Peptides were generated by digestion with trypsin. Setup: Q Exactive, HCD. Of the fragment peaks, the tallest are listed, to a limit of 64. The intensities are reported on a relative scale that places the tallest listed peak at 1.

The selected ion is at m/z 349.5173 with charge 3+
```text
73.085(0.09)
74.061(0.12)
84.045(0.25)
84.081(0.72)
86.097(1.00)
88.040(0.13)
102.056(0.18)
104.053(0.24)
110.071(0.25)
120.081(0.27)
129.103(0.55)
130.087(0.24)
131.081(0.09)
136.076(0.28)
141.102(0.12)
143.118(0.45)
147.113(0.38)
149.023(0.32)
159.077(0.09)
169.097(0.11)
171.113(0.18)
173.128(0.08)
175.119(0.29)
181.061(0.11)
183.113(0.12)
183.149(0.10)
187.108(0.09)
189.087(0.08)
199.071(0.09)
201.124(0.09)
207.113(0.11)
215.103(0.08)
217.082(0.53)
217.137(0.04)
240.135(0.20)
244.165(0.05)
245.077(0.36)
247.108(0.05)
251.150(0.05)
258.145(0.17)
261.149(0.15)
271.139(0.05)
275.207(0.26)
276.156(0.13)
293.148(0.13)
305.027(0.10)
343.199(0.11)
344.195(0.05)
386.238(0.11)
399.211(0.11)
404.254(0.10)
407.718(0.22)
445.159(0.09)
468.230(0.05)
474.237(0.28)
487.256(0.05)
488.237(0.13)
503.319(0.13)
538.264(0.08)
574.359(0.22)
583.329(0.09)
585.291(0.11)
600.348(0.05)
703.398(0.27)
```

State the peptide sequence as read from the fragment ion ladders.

A precursor at m/z 349.5173 with charge 3+ means a neutral mass of 1045.530 Da.

Series: y; read from: C-terminus; start: water plus a proton (19.018):
y1 147.113: +128.095 = K
y2 275.207: +128.094 = K
y3 404.254: +129.047 = E
y4 503.319: +99.065 = V
y5 574.359: +71.040 = A
y6 703.398: +129.039 = E
MH+ minus the last y ion: 343.14 = a gap, not read here

Reading, N- to C-terminus: <gap 343.14>EAVEKK (unresolved stretches are given as masses).

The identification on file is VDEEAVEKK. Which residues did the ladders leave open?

The gap of 343.14 is VDE, calculated 343.138.
Peptide mass: 1045.529 Da (calculated).

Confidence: 99%
Annotation: 74.061 -> y1++; 84.045 -> Imm-E-H2O; 84.081 -> Imm-K-NH3; 88.040 -> Imm-D; 102.056 -> Imm-E; 129.103 -> y1-H2O+; 130.087 -> y1-NH3+; 147.113 -> y1+; 187.108 -> a2+; 215.103 -> b2+; 275.207 -> y2+; 343.199 -> y6-H2O++; 386.238 -> y3-H2O+; 404.254 -> y3+; 407.718 -> y7-H2O++; 445.159 -> internal DEEA; 474.237 -> y8++; 503.319 -> y4+; 574.359 -> y5+; 703.398 -> y6+